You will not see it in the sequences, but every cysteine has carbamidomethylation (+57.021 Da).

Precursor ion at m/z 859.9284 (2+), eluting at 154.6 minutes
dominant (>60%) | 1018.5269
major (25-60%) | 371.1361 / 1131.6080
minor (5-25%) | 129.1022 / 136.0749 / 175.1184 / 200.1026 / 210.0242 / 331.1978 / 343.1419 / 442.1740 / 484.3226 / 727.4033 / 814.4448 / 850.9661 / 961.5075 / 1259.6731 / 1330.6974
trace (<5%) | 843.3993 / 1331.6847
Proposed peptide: EMGAAQIGFSGGEPLVR
Match confidence: strong
Other contenders: EMGAAQLGFSGGEPLVR - very weak
These differ only by I and L, which have the same mass.
Molecular formula: C74H119N21O24S
Calculated monoisotopic mass: 1717.8458 Da
Mass error: -2.0 ppm
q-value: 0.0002
Neutral mass: 1717.842 Da
Assignments for the first candidate:
| m/z | ion |
|---|---|
| 175.1184 | y1 |
| 200.1026 | int. AQ |
| 371.1361 | b4-18 |
| 442.1740 | b5-18 |
| 484.3226 | y4 |
| 727.4033 | y7 |
| 814.4448 | y8 |
| 961.5075 | y9 |
| 1018.5269 | y10 |
| 1131.6080 | y11 |
| 1259.6731 | y12 |
| 1330.6974 | y13 |

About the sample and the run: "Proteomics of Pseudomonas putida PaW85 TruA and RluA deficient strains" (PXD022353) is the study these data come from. Species: Pseudomonas putida KT2440. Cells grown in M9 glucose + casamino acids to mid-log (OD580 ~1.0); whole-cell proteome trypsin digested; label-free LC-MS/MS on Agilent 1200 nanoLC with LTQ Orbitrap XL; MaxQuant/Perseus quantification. The enzyme used for digestion was trypsin. The data come from LTQ Orbitrap XL.